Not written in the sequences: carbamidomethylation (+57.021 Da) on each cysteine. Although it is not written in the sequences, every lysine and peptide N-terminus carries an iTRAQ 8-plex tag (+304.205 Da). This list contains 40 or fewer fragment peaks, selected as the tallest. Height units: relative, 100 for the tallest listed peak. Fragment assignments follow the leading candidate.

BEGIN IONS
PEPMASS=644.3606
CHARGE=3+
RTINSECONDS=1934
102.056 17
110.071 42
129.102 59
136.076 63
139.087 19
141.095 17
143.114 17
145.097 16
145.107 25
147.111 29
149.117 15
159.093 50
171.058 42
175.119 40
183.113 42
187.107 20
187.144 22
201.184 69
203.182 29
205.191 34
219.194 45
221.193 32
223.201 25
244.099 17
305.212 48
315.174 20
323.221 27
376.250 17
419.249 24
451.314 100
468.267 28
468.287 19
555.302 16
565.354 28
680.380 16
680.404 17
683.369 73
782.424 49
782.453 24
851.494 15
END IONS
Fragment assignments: 451.31 y1 +K; 565.35 y2 +N; 680.38 y3 +D; 468.27 b1 +Y; 555.30 b2 +S; 782.42 b4 +QV; 136.08 Imm-Y
What it could be:
1. YSQVLADGLDNK (confidence 0.99)
Modified residues: only the fixed ones | Monoisotopic mass: 1930.0621 Da | Mass error: -1.1 ppm | Bonds covered: 6 of 11 | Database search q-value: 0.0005 | Protein's organism: Felis catus | Neutral mass: 1930.060 Da

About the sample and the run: The sample was taken from Felis catus. Sample conditions: time: 7 days post-infection. Protease for the digest: trypsin. Source instrument: TripleTOF 5600.